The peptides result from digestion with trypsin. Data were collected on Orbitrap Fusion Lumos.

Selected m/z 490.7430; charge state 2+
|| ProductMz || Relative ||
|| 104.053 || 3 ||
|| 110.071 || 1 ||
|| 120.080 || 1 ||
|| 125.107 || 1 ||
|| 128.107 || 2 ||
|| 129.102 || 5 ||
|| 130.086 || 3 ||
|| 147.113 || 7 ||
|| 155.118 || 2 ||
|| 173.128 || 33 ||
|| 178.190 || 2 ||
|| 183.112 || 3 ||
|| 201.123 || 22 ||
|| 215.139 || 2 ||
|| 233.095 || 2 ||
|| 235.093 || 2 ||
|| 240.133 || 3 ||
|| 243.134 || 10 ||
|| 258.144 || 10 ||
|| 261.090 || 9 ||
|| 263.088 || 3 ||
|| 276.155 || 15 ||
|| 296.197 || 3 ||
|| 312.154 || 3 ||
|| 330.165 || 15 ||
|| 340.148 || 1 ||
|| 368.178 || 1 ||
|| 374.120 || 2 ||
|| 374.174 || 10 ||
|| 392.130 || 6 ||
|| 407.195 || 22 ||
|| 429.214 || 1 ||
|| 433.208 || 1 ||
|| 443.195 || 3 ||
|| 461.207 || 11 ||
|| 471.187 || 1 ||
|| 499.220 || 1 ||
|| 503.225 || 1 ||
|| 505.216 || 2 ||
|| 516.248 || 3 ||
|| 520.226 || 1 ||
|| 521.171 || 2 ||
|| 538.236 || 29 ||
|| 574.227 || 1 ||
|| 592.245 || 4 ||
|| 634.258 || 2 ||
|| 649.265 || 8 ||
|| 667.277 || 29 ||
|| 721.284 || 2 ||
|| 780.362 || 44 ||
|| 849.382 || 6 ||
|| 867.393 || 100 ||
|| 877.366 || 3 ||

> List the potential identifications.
{"ISLEMMEK": 0.99}

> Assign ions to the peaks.
m/z 867.393: y7
m/z 780.362: y6
m/z 173.128: a2
m/z 538.236: y4
m/z 667.277: y5
m/z 201.123: b2
m/z 407.195: y3
m/z 330.165: internal-SLE
m/z 276.155: y2
m/z 461.207: internal-SLEM
m/z 258.144: y2-H2O
m/z 243.134: internal-LE
m/z 374.174: internal-LEM
m/z 261.090: internal-EM
m/z 649.265: y5-H2O
m/z 147.113: y1
m/z 849.382: y7-H2O
m/z 392.130: internal-EMM
m/z 129.102: y1-H2O
m/z 263.088: internal-MM
m/z 130.086: y1-NH3
m/z 296.197: b3-H2O
m/z 183.112: b2-H2O
m/z 104.053: immonium M
m/z 312.154: internal-SLE-H2O
m/z 215.139: internal-LE-CO
m/z 374.120: internal-EMM-H2O
m/z 521.171: internal-EMME
m/z 233.095: internal-EM-CO
m/z 235.093: internal-MM-CO
m/z 505.216: internal-LEMM
m/z 520.226: y4-H2O

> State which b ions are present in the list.
b2.